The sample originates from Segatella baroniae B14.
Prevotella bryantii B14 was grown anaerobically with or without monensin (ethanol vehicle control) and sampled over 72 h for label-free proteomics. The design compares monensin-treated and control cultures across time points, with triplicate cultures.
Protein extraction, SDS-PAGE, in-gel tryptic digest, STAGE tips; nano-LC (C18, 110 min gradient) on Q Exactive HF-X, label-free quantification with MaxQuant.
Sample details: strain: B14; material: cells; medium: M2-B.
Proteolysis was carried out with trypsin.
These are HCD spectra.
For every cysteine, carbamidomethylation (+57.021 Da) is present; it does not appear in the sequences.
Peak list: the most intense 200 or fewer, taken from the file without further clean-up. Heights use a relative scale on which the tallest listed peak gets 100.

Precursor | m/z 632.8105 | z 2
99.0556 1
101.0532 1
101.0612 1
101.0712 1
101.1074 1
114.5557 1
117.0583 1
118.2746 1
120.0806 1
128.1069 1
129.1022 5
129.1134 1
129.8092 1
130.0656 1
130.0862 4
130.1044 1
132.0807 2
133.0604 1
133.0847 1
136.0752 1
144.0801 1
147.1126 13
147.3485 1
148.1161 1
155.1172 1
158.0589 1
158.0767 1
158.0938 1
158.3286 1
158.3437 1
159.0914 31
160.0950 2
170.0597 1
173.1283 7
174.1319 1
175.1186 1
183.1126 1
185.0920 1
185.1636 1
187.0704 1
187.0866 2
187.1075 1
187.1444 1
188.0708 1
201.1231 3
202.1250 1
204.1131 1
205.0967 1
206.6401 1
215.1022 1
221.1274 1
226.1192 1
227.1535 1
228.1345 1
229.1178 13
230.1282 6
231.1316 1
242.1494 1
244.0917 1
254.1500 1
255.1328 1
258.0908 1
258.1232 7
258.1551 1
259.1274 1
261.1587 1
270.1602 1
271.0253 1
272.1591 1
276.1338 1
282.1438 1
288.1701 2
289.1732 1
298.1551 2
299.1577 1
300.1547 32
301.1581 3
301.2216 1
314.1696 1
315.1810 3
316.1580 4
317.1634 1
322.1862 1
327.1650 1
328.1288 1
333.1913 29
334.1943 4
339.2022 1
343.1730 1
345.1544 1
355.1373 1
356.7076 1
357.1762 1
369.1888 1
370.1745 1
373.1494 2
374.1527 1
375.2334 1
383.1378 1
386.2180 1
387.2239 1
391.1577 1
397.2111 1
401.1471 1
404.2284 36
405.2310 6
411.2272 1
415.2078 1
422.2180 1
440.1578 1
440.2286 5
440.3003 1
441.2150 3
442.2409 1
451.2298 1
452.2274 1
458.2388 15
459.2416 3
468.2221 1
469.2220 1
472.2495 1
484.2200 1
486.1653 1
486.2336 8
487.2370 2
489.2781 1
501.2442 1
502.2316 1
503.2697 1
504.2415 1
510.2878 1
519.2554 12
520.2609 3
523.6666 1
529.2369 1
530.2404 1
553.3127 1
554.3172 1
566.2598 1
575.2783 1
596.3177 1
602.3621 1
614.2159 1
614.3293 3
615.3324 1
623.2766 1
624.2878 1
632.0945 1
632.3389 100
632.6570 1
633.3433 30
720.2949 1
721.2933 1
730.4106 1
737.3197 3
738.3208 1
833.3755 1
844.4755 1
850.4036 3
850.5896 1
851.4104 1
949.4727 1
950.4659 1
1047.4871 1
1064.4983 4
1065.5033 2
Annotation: y1 at 175.1186 | y2 at 322.1862 | y3 at 451.2298 | y4 at 566.2598 | y5 at 623.2766 | y6 at 737.3197 | y7 at 850.4036 | y8 at 949.4727 | y9 at 1064.4983 | b2 at 201.1231 | y1-NH3 at 158.0938 | y6-NH3 at 720.2949 | y7-NH3 at 833.3755 | b2-H2O at 183.1126 | b4-H2O at 397.2111 | b5-H2O at 510.2878 | a2 at 173.1283 | imm F at 120.0806 | imm R at 129.1134 | a2 13C at 174.1319 | b2 13C at 202.1250 | y6-NH3 13C at 721.2933 | y6 13C at 738.3208 | y7 13C at 851.4104 | y9 13C at 1065.5033
Candidate sequences:
1) TVDVLNGDEFR, fairly high, 90%
Modifications: none
Formula: C54H85N15O20
Error: -2.4 ppm
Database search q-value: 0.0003
From protein: Outer membrane protein (PBR_0332, D8DXY3)
Position in protein: 261-271
Precursor neutral mass: 1263.606 Da